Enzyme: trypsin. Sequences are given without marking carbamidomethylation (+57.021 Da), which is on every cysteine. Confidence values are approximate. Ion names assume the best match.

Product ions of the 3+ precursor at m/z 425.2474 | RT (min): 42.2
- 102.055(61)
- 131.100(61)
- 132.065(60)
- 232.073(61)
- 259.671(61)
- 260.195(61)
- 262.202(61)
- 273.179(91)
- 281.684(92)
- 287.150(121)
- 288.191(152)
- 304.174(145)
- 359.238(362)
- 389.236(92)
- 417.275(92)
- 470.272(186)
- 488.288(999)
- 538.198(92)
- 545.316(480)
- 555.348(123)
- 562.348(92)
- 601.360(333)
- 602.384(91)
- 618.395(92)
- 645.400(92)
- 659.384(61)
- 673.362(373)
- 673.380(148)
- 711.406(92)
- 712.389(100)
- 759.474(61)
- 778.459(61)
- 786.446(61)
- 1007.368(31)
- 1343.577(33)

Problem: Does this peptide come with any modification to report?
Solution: None.

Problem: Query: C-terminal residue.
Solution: That is arginine (R).

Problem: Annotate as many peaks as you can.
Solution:
288.191 y2 +LR
359.238 y3 +A
488.288 y4 +E
601.360 y5 +L
304.174 b2 +FR
417.275 b3 +L
545.316 b4 +Q
673.380 b5 +Q
786.446 b6 +L
470.272 y4-H2O
711.406 y6-H2O
712.389 y6-NH3
287.150 b2-NH3
102.055 Imm-E

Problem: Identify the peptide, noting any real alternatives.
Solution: FRLQQLEALR
ID confidence: confident, 99%
Alternatives: none close

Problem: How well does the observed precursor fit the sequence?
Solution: Error in ppm: -7.7 (calculated m/z 425.2507).